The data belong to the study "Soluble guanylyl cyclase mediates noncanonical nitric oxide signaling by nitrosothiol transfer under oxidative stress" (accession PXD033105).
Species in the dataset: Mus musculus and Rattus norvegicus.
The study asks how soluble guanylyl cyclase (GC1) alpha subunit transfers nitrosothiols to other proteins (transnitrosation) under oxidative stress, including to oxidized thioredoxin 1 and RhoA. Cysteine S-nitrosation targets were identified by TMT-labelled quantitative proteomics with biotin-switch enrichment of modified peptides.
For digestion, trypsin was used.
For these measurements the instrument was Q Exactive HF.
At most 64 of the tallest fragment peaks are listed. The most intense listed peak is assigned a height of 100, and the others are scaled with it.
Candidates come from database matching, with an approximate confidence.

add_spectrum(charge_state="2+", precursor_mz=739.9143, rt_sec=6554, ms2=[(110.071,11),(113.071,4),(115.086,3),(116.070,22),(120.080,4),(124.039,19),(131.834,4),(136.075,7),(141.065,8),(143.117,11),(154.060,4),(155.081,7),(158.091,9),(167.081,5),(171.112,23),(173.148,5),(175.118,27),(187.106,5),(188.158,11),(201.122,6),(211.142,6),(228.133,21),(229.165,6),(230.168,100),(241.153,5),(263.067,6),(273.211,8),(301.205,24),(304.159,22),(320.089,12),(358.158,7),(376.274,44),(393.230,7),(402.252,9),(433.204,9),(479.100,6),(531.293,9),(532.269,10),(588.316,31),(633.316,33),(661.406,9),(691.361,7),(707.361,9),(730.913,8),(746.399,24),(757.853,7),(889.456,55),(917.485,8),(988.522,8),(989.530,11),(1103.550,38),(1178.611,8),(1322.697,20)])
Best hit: (+229.16)-ATEGMVVADK(+229.16)
Estimated confidence: very strong, 99%
Alternative assignments: -
Chemical formula: C58[13C]8H113N13[15N]2O20S | Error: -5.1 ppm | Bonds covered: 8 of 9 | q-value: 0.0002 | Stretches of unproven order: M5-V6
Fragment ions: whole tag (230.168); a1 (273.211); b1 (301.205); y1 (376.274); b2 (402.252); b3 (531.293); b4 (588.316); y4 (661.406); precursor-18^2+ (730.913); b7 (917.485); b8 (988.522); b9 (1103.550); y9 (1178.611)